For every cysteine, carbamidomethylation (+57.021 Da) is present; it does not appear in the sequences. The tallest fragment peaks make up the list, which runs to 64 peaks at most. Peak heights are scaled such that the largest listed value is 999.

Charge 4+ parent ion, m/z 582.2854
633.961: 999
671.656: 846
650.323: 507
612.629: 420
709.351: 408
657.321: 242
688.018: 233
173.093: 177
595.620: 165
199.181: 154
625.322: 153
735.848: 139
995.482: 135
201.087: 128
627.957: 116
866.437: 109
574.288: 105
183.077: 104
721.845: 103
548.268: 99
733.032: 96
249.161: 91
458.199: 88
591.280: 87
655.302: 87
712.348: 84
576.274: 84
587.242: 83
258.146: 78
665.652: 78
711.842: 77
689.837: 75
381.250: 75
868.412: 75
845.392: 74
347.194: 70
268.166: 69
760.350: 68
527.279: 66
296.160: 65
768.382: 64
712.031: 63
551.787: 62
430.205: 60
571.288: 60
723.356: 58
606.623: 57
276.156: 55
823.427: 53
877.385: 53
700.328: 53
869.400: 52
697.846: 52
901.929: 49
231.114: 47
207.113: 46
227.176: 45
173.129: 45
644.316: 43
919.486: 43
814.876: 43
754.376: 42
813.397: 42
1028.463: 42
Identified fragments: 276.156 y2, 347.194 y3, 591.280 y5, 548.268 y10++, 657.321 y12++, 721.845 y13++, 814.876 y15++, 595.620 y16+++, 633.961 y17+++, 671.656 y18+++, 709.351 y19+++, 733.032 y20+++, 201.087 b2, 258.146 y2-H2O, 625.322 y12-CH4SO++, 183.077 b2-H2O, 296.160 b3-H2O, 866.437 b8-H2O, 995.482 b9-H2O, 173.093 a2, 199.181 int. LI-CO, 227.176 int. LI, 458.199 int. DRGE
Top hit: EALIDRGEEFAGRGSFPM[Oxidation]AEK
Match confidence: 0.99
Other candidates: none
Molecular formula: C100H156N28O34S | Monoisotopic mass: 2325.1059 Da | Precursor mass error: +2.8 ppm | Explained intensity: 55% | Bond coverage: 12 of 20 | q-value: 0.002 | Taxon: Mus musculus | Measured neutral mass: 2325.112 Da

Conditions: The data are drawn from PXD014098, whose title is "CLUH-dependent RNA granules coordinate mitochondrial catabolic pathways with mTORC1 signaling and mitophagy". The sample under study is from Mus musculus. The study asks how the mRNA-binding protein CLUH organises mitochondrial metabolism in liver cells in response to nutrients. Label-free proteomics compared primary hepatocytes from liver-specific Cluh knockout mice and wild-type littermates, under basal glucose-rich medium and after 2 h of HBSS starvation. Conditions of this sample: material: primary hepatocytes; genotype: liver-specific Cluh knockout. Proteolysis: trypsin. Fragmentation was carried out by HCD, with Q Exactive as the instrument.